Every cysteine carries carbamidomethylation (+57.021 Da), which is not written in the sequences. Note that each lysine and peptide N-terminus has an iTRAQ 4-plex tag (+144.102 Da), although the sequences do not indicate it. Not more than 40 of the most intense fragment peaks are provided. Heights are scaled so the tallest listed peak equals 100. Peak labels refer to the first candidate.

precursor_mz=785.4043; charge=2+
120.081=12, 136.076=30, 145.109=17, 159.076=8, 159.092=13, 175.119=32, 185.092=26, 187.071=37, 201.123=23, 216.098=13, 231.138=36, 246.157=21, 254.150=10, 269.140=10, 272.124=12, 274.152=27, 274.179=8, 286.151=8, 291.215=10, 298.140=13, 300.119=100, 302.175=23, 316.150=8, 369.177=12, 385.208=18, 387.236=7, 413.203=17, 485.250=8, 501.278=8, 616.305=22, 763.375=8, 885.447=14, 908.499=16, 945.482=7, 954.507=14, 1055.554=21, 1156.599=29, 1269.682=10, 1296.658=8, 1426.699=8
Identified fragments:
  120.081 imm. F
  136.076 imm. Y
  145.109 tag ion
  175.119 y1
  246.157 a1
  274.152 b1
  286.151 y2-NH3
  387.236 b2
  501.278 b3
  616.305 b4
  763.375 b5
  954.507 y7
  1296.658 y10
Interpretation: ELNDFIS[Formyl]YLQR
Probability correct: 0.65
Other candidates: nothing close
Precursor neutral mass: 1568.794 Da

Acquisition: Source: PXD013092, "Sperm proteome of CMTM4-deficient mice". The sample is from Mus musculus. Recorded for this sample: material: sperm; itraq mix: Cmtm4 knockout and wild type. The peptides come from proteins digested with trypsin. Spectra from Q Exactive.